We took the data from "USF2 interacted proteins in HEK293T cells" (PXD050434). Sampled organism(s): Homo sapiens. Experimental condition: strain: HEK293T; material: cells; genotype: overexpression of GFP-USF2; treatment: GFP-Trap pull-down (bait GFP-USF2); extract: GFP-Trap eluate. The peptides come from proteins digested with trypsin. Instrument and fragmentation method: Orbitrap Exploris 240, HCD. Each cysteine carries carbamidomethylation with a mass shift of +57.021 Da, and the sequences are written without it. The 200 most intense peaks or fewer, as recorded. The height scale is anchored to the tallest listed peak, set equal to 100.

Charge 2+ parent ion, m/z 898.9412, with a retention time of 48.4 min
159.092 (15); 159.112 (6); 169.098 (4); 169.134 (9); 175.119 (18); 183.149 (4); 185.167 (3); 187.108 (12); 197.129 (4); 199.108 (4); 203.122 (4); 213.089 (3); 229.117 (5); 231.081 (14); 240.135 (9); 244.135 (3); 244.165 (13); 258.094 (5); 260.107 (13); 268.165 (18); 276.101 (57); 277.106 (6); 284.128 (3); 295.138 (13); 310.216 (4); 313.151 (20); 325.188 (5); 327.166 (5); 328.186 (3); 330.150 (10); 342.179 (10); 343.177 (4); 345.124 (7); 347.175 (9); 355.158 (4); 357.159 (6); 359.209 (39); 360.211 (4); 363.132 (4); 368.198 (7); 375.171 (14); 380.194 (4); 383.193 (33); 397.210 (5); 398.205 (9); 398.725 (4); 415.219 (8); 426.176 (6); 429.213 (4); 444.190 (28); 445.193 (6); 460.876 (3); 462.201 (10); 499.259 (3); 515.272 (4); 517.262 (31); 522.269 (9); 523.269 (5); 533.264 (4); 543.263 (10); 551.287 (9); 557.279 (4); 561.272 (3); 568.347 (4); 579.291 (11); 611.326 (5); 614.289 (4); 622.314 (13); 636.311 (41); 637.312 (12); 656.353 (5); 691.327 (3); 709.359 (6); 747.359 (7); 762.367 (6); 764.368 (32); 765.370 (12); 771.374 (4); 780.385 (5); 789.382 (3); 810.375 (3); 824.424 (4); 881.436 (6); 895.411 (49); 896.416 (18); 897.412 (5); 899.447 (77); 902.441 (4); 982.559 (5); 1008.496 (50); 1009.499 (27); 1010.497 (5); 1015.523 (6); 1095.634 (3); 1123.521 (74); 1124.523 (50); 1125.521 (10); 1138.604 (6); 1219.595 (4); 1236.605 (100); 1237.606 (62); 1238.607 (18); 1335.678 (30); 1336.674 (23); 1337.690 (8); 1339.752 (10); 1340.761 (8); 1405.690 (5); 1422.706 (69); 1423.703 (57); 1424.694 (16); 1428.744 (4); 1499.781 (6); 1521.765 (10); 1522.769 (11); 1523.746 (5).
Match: SGMVSVLDLMQGGYPSR
Assignment confidence: high
Modifications: none
Theoretical neutral mass: 1795.8597 Da
Bonds covered: 13 of 16
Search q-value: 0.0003
Protein match: Unconventional myosin-VI (MYO6, Q9UM54)
Observed mass: 1795.868 Da
Cleavage: one end was not made by the enzyme
Stretches of unproven order: S1-M3, P15-S16
Matched peaks: internal-VS-CO (159.11) | internal-VS-H2O (169.10) | y1 (175.12) | internal-VS (187.11) | internal-LD (229.12) | b3-H2O (258.09) | internal-MQ (260.11) | b3 (276.10) | b3 13C (277.11) | internal-VLD (328.19) | y3-NH3 (342.18) | a4 (347.18) | b4-H2O (357.16) | y3 (359.21) | y3 13C (360.21) | b4 (375.17) | internal-SVLD (415.22) | b5-H2O (444.19) | b5-H2O 13C (445.19) | b5 (462.20) | y4 (522.27) | y4 13C (523.27) | b6-H2O (543.26) | b6 (561.27) | y5 (579.29) | y6 (636.31) | y6 13C (637.31) | y7 (764.37) | y7 13C (765.37) | b8-H2O (771.37) | b8 (789.38) | y8 (895.41) | y8 13C (896.42) | y8 13C2 (897.41) | y9 (1008.50) | y9 13C (1009.50) | y9 13C2 (1010.50) | y10 (1123.52) | y10 13C (1124.52) | y10 13C2 (1125.52) | y11 (1236.61) | y11 13C (1237.61) | y11 13C2 (1238.61) | y12 (1335.68) | y12 13C (1336.67) | y13-NH3 (1405.69) | y13 (1422.71) | y13 13C (1423.70) | y13 13C2 (1424.69) | y14 (1521.77) | y14 13C (1522.77)